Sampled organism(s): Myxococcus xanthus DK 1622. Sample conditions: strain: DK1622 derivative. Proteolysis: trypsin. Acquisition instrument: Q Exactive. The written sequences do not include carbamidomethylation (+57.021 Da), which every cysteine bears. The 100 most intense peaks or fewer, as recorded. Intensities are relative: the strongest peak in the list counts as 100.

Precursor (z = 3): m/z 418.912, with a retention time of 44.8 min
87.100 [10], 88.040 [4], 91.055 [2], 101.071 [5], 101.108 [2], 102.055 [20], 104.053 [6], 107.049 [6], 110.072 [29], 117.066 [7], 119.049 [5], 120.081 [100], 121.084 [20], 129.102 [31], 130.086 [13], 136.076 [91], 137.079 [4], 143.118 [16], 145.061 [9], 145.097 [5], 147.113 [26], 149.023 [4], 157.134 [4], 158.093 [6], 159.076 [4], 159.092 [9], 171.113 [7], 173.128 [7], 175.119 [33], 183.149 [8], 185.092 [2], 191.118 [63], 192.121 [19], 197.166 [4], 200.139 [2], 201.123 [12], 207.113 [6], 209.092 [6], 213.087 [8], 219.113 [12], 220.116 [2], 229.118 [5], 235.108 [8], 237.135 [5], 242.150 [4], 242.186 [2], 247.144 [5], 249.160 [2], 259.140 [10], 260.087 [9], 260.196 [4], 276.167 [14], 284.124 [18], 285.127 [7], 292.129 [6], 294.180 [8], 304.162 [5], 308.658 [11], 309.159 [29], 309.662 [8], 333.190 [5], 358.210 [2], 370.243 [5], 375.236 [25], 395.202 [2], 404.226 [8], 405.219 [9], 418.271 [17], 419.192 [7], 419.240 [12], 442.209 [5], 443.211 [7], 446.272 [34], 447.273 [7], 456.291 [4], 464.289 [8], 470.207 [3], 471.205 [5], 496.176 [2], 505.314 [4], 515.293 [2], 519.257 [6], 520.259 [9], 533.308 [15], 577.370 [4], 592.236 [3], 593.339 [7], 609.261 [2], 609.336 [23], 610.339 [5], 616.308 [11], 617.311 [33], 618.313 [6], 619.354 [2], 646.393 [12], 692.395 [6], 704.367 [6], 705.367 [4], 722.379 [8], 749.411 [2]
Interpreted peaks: 175.119 y1 +R; 276.167 y2 +T; 375.236 y3 +V; 446.272 y4 +A; 609.336 y5 +Y; 242.186 b2 +KL; 370.243 b3 +Q; 533.308 b4 +Y; 646.393 b5 +L; 158.093 y1-NH3; 259.140 y2-NH3; 358.210 y3-NH3; 515.293 b4-H2O; 101.108 a1; 505.314 a4; 101.071 immonium Q; 136.076 immonium Y; 137.079 immonium Y+i; 447.273 y4+i; 610.339 y5+i
Candidate sequences:
  KLQYLYAVTR: 99%
Formula: C59H95N15O15; Intensity explained: 27%; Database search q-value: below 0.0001; Protein match: nicotinate phosphoribosyltransferase (MXAN_5575, Q1D0V9); Location: 306-315; Organism: Myxococcus xanthus; Measured neutral mass: 1253.714 Da
Probable second peptide in the scan: SGDIGLFK (2+), giving 145.061 b2; 147.113 y1; 260.087 b3; 294.180 y2; 464.289 y4; 577.370 y5; 692.395 y6